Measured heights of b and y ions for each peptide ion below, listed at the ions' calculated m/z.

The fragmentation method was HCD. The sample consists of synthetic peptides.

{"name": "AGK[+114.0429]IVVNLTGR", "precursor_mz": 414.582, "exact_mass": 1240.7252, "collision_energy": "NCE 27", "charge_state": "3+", "peak_list": [[129.066, 20, "b2"], [175.119, 60, "y1"], [223.640, 30, "y4^2"], [232.140, 180, "y2"], [280.661, 20, "y5^2"], [292.182, 40, "b5^2"], [330.195, 20, "y6^2"], [333.188, 729, "y3"], [371.204, 200, "b3"], [398.737, 10, "b7^2"], [446.272, 480, "y4"], [484.288, 280, "b4"], [557.341, 20, "y9^2"], [560.315, 999, "y5"], [583.356, 559, "b5"], [659.383, 280, "y6"], [682.425, 120, "b6"], [758.452, 70, "y7"], [796.468, 80, "b7"], [871.536, 30, "y8"]]}

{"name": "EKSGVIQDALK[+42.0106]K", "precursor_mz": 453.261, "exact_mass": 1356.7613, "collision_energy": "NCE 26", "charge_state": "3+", "peak_list": [[147.113, 100, "y1"], [251.173, 20, "y4^2"], [258.145, 120, "b2"], [317.218, 300, "y2"], [372.716, 90, "y6^2"], [429.258, 70, "y7^2"], [430.302, 330, "y3"], [501.267, 250, "b5"], [501.340, 340, "y4"], [614.351, 90, "b6"], [616.366, 999, "y5"], [744.425, 410, "y6"]]}

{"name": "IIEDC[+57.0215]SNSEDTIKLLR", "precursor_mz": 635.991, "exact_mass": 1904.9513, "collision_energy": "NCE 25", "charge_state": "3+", "peak_list": [[227.175, 180, "b2"], [356.218, 30, "b3"], [401.287, 10, "y3"], [471.245, 10, "b4"], [529.382, 10, "y4"], [537.811, 20, "y9^2"], [594.833, 30, "y10^2"], [638.349, 70, "y11^2"], [718.364, 100, "y12^2"], [775.878, 230, "y13^2"], [840.399, 999, "y14^2"], [896.941, 120, "y15^2"]]}